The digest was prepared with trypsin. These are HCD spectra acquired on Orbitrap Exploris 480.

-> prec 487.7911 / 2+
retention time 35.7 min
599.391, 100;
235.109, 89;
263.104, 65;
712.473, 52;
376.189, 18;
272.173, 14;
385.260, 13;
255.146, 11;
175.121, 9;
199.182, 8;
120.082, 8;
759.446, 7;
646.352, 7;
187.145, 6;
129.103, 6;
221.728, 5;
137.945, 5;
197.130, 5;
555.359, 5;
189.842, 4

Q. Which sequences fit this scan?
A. DFLLTLPR
ID confidence: 99%
Lower-ranked matches: none close

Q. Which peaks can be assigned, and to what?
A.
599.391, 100 y5;
235.109, 89 a2;
263.104, 65 b2;
712.473, 52 y6;
376.189, 18 b3;
272.173, 14 y2;
385.260, 13 y3;
255.146, 11 y2-NH3;
175.121, 9 y1;
199.182, 8 unknown;
120.082, 8 imm. F;
759.446, 7 unknown;
646.352, 7 unknown;
187.145, 6 unknown;
129.103, 6 unknown;
221.728, 5 unknown;
137.945, 5 unknown;
197.130, 5 unknown;
555.359, 5 unknown;
189.842, 4 unknown

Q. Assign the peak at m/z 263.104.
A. m/z 263.104 corresponds to b2, i.e. the first 2 residues (DF), charge 1+.